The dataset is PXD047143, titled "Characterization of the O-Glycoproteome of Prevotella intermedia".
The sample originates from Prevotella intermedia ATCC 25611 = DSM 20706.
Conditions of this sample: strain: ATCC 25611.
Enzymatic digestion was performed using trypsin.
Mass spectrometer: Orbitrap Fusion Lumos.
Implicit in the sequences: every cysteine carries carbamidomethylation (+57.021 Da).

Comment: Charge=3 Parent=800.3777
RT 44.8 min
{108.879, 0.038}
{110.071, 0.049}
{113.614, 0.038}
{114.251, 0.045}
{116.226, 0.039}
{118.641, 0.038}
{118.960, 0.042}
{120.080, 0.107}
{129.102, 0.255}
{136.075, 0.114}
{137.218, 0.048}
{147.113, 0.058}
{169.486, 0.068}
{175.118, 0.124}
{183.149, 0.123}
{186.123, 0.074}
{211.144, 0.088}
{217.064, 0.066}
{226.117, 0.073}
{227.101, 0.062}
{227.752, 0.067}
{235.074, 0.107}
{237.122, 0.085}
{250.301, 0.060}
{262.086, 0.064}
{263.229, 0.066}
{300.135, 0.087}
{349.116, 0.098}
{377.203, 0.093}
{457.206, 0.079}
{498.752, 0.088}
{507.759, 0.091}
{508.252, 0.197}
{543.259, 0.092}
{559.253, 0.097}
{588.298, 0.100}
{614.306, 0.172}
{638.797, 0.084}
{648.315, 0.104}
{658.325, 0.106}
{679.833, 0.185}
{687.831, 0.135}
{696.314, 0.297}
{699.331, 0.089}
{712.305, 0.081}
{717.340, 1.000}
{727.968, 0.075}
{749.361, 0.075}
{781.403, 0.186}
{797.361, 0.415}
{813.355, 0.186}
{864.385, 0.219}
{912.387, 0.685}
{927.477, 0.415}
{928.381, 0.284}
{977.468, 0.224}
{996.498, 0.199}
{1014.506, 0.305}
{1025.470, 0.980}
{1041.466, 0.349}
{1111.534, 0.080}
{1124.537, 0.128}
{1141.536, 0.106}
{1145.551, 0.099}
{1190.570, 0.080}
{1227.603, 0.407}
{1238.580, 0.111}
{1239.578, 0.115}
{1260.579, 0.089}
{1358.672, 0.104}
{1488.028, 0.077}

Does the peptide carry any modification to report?
Yes. Present: oxidation on M11.

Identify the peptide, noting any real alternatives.
#1 KSDGSLEPLSM(ox)NVIDTGMGFER - 98%

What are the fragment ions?
* 120.08 = imm. F
* 175.12 = y1
* 183.15 = int. PL-28
* 211.14 = int. PL
* 217.06 = int. SM(ox)-18
* 226.12 = y3(2+)
* 227.10 = int. EP
* 235.07 = int. SM(ox)
* 262.09 = int. M(ox)N
* 349.12 = int. SM(ox)N
* 457.21 = b5-18
* 498.75 = b10-18(2+)
* 507.76 = b10(2+)
* 508.25 = y4
* 559.25 = int. PLSM(ox)N
* 588.30 = b6
* 658.33 = int. PLSM(ox)NV
* 687.83 = b13(2+)
* 696.31 = y6
* 699.33 = b7-18
* 717.34 = b7
* 797.36 = y7
* 912.39 = y8
* 927.48 = b9
* 996.50 = b10-18
* 1014.51 = b10
* 1025.47 = y9
* 1124.54 = y10
* 1238.58 = y11
* 1239.58 = y11 isotope

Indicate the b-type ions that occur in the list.
b6, b7, b9, b10 and b13.